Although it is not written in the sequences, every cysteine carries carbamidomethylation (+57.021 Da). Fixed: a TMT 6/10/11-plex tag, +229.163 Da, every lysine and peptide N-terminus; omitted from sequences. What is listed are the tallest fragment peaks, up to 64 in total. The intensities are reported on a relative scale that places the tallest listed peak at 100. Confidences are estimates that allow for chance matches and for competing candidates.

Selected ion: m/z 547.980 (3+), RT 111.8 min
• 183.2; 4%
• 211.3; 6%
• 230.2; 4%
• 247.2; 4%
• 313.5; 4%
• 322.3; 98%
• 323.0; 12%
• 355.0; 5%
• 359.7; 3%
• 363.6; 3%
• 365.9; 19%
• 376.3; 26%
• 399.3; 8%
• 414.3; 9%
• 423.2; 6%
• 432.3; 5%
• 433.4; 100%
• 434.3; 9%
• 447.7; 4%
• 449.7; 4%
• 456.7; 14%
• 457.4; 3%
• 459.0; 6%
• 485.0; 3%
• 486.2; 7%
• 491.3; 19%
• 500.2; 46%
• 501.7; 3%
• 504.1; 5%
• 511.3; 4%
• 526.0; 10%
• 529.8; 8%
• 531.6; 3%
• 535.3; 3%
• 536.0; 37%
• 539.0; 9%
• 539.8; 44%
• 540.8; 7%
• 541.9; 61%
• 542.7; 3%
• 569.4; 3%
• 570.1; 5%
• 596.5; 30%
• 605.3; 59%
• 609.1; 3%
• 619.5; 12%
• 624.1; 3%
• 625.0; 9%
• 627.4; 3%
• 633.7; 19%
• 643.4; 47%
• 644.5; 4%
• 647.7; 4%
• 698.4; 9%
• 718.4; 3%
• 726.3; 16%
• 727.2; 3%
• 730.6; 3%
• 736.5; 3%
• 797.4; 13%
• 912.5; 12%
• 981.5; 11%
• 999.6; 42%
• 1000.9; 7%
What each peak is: 376.3 y1, 433.4 y2, 643.4 y4, 322.3 y4++, 730.6 y5, 365.9 y5++, 423.2 y6++, 459.0 y7++, 627.4 b3, 726.3 b4, 797.4 b5, 399.3 b5++, 912.5 b6, 456.7 b6++, 999.6 b7, 500.2 b7++, 605.3 b9++, 414.3 y6-H2O++, 981.5 b7-H2O, 491.3 b7-H2O++, 539.8 b8-H2O++, 596.5 b9-H2O++, 698.4 a4, 633.7 b10++ or y10++, 541.9 precursor-H2O+++, 434.3 y2 M+1, 644.5 y4 M+1, 727.2 b4 M+1
Possible sequences:
  FYSVADSPLGK | 99%
Modified residues: only the fixed ones; Chemical formula: C71[13C]8H122N14[15N]2O21; Monoisotopic mass: 1640.9180 Da; Explained intensity: 77%; Backbone bonds with an ion: 7 of 10; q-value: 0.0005; Observed mass: 1640.918 Da; Specificity: one end was not made by the enzyme; Order not fixed by the main ion series: F1-S3, P8-L9

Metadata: Sampled organism(s): Paratrimastix pyriformis. Conditions of this sample: material: cells; tmt channels: differential centrifugation subcellular fractions (LOPIT). Enzyme used for proteolysis: trypsin. Fragmentation was carried out by CID, with Orbitrap Fusion as the instrument. Fragment m/z values are accurate only to about 0.5.